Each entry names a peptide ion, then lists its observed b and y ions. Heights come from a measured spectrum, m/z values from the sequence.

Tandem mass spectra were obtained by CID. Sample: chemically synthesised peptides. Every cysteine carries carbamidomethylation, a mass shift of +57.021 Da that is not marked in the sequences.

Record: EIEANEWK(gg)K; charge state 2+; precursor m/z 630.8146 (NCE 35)
243.13 14 b2
372.18 16 b3
389.25 40 y2
409.71 4 y5^2
443.21 10 b4
445.23 28 y6^2
509.75 81 y7^2
557.26 11 b5
566.29 19 y8^2
575.33 93 y3
686.30 18 b6
704.37 53 y4
818.42 99 y5
872.38 30 b7
889.45 92 y6
1018.50 100 y7
1114.52 31 b8

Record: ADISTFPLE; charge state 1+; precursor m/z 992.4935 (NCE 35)
300.16 1 b3
358.20 31 y3
488.24 4 b5
505.27 28 y4
606.31 6 y5
635.30 100 b6
693.35 5 y6
732.36 8 b7
806.43 8 y7
845.44 52 b8

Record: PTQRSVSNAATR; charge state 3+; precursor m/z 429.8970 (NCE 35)
175.12 4 y1
199.11 8 b2
209.62 2 y4^2
242.14 4 b4^2
266.65 1 y5^2
276.17 15 y2
285.65 9 b5^2
310.16 5 y6^2
327.17 3 b3
335.19 22 b6^2
347.20 40 y3
359.70 2 y7^2
378.70 15 b7^2
403.21 2 y8^2
418.24 41 y4
435.73 6 b8^2
471.24 8 b9^2
481.26 12 y9^2
483.27 3 b4
506.76 3 b10^2
532.28 23 y5
545.29 89 y10^2
557.29 2 b11^2
570.30 6 b5
595.82 100 y11^2
619.32 33 y6
669.37 12 b6
718.38 1 y7
756.40 5 b7
805.42 1 y8

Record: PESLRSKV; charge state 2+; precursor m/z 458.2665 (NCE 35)
246.18 14 y2
333.21 32 y3
335.68 9 b6^2
399.73 100 b7^2
427.22 2 b4
583.32 35 b5
670.35 13 b6
798.45 33 b7

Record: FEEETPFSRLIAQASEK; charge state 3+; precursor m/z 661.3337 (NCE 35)
277.12 9 b2
406.16 2 b3
508.30 1 y9^2
535.20 2 b4
551.81 2 y10^2
562.28 2 y5
618.80 5 b10^2
625.35 3 y11^2
633.32 10 y6
636.25 4 b5
673.88 21 y12^2
675.34 3 b11^2
724.40 16 y13^2
746.40 3 y7
788.92 11 y14^2
810.41 1 b14^2
853.92 100 b15^2
918.44 7 b16^2

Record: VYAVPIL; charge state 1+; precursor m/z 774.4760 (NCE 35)
263.14 7 b2
334.18 14 b3
342.24 100 y3
433.24 15 b4
441.31 6 y4
512.34 3 y5
530.30 4 b5
643.38 18 b6

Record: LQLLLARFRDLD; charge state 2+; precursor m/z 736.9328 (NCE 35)
247.13 6 y2
355.23 1 b3
362.16 7 y3
411.22 1 y6^2
446.74 2 y7^2
468.32 7 b4
503.28 1 y8^2
556.36 5 b9^2
559.82 2 y9^2
581.40 6 b5
613.87 67 b10^2
652.44 18 b6
665.33 5 y5
670.41 100 b11^2
680.39 10 y11^2
808.54 2 b7
821.43 2 y6
1005.55 7 y8
1111.71 16 b9
1226.74 37 b10
1339.82 1 b11

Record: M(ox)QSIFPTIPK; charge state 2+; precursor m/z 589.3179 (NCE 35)
244.17 67 y2
276.10 44 b2
278.18 1 y5^2
351.71 2 y6^2
357.25 6 y3
363.13 18 b3
408.25 2 y7^2
451.77 3 y8^2
458.30 60 y4
476.22 19 b4
515.80 9 y9^2
555.35 78 y5
623.29 26 b5
702.42 100 y6
720.34 2 b6
815.50 43 y7
821.39 4 b7
902.53 94 y8
934.47 68 b8
1030.59 5 y9
1031.52 4 b9